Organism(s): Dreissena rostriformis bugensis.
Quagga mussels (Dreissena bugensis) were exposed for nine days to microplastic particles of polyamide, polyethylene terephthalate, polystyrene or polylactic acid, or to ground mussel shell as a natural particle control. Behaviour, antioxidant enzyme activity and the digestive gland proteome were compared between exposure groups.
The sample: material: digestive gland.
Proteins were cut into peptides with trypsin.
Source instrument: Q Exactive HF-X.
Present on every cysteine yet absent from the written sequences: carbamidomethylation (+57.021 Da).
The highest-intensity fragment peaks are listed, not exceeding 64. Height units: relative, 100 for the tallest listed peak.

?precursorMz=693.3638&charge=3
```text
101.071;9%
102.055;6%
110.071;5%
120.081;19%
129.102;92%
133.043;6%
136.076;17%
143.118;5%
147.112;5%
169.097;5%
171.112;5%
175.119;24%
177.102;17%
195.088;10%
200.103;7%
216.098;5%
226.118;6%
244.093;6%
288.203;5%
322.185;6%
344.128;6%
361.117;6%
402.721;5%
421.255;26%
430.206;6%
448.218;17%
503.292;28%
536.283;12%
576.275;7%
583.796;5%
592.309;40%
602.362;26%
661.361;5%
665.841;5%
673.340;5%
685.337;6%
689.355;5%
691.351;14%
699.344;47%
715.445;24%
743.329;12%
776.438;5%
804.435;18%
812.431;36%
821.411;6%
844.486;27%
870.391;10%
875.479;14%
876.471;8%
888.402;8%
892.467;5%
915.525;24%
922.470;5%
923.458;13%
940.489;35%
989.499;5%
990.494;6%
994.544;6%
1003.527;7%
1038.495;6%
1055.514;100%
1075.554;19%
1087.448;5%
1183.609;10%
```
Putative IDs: {"GHPIGATGLAQCAELVSQLR": "high"}
PTMs: only the fixed ones; Molecular formula: C88H148N28O28S; Mass error: -2.1 ppm; Intensity explained: 30%; Bonds covered: 12 of 19; Neutral mass: 2077.070 Da; Order not fixed by the main ion series: G1-H2, P3-G8, S17-Q18
Fragment assignments:
101.071,Q immonium
102.055,E immonium
110.071,H immonium
133.043,C(cam) immonium
175.119,y1
195.088,b2
288.203,y2
361.117,CAE internal
402.721,b9++
503.292,y4
602.362,y5
673.340,b8-H2O
691.351,b8
715.445,y6
776.438,a9
804.435,b9
844.486,y7
875.479,b10
915.525,y8
1003.527,b11
1075.554,y9
Probable co-eluting peptide: GFKDQIYDVFR/2 at m/z 694.35, with y2 322.185, y3 421.255, b4 448.218, y4 536.283, b5 576.275, y5 699.344, y6 812.431, y7 940.489, y8 1055.514, y9 1183.609